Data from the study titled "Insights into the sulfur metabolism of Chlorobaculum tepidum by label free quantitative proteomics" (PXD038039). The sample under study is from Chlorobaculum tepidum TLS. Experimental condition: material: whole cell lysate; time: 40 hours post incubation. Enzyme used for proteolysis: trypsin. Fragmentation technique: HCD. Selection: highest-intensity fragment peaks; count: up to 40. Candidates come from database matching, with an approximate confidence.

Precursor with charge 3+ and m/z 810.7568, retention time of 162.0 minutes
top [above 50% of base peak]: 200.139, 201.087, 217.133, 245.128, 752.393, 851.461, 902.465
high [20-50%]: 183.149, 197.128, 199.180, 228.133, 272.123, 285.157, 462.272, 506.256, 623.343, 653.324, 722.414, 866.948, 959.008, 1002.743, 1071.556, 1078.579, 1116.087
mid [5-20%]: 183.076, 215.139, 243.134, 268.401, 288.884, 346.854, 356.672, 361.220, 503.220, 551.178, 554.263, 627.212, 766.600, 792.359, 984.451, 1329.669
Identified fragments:
b2-H2O: 183.076
b2: 201.087
y2-NH3: 245.128
b3: 272.123
y3: 361.220
y15++: 866.948
y16++: 902.465
y17++: 959.008
y19-NH3++: 1071.556
Peptide: EAAELIATEIGRPDVDLFEVSR (prob. 90%)
Monoisotopic mass: 2429.2438 Da; Error: +2.0 ppm; Matched intensity: 30%; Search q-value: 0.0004; Source protein: Flavodoxin (fld, Q8KBP7); Order taken from the database: E1-A2, E4-L5, T8-E19, V20-R22